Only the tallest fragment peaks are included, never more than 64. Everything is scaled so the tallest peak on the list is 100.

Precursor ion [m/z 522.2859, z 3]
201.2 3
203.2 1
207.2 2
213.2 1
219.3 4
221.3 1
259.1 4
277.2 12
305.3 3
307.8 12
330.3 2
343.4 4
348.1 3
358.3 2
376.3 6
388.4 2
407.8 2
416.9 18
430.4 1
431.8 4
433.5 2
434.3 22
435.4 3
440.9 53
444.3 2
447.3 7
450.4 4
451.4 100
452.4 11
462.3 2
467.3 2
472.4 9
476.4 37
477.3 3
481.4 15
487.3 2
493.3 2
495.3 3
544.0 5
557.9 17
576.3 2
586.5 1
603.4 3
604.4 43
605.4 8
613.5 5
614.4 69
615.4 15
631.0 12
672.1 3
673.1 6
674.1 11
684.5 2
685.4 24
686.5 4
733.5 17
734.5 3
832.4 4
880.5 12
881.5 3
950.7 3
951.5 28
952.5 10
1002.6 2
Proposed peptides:
- [iTRAQ8plex]-EAVEM[Oxidation]AYK[iTRAQ8plex] | very strong, 99%
Calculated monoisotopic mass: 1563.8428 Da
Error: -4.4 ppm
Backbone bonds with an ion: 6 of 7
Peaks accounted for:
201.2 3 n/a
203.2 1 n/a
207.2 2 n/a
213.2 1 n/a
219.3 4 n/a
221.3 1 n/a
259.1 4 n/a
277.2 12 n/a
305.3 3 n/a
307.8 12 y2²⁺
330.3 2 n/a
343.4 4 y3²⁺
348.1 3 n/a
358.3 2 b4-H2O²⁺
376.3 6 n/a
388.4 2 n/a
407.8 2 n/a
416.9 18 y4²⁺
430.4 1 n/a
431.8 4 b5-H2O²⁺
433.5 2 n/a
434.3 22 b1
435.4 3 b1 13C
440.9 53 b5²⁺
444.3 2 n/a
447.3 7 n/a
450.4 4 n/a
451.4 100 y1
452.4 11 y1 13C
462.3 2 n/a
467.3 2 b6-H2O²⁺
472.4 9 y5-H2O²⁺
476.4 37 b6²⁺
477.3 3 n/a
481.4 15 y5²⁺
487.3 2 n/a
493.3 2 n/a
495.3 3 n/a
544.0 5 n/a
557.9 17 b7²⁺
576.3 2 a3
586.5 1 n/a
603.4 3 n/a
604.4 43 b3
605.4 8 b3 13C
613.5 5 n/a
614.4 69 y2
615.4 15 y2 13C
631.0 12 n/a
672.1 3 n/a
673.1 6 n/a
674.1 11 n/a
684.5 2 n/a
685.4 24 y3
686.5 4 y3 13C
733.5 17 b4
734.5 3 b4 13C
832.4 4 y4
880.5 12 b5
881.5 3 b5 13C
950.7 3 n/a
951.5 28 b6
952.5 10 b6 13C
1002.6 2 n/a

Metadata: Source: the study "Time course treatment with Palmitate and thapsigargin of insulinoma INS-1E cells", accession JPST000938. Material from Rattus rattus was analysed. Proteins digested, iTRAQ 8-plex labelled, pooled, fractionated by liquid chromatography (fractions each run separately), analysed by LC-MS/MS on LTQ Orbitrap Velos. Recorded for this sample: material: INS-1E insulinoma cells; strain: INS-1E. Digestion: trypsin. Acquired on LTQ Orbitrap Velos with CID. Fragment m/z values are accurate only to about 0.5.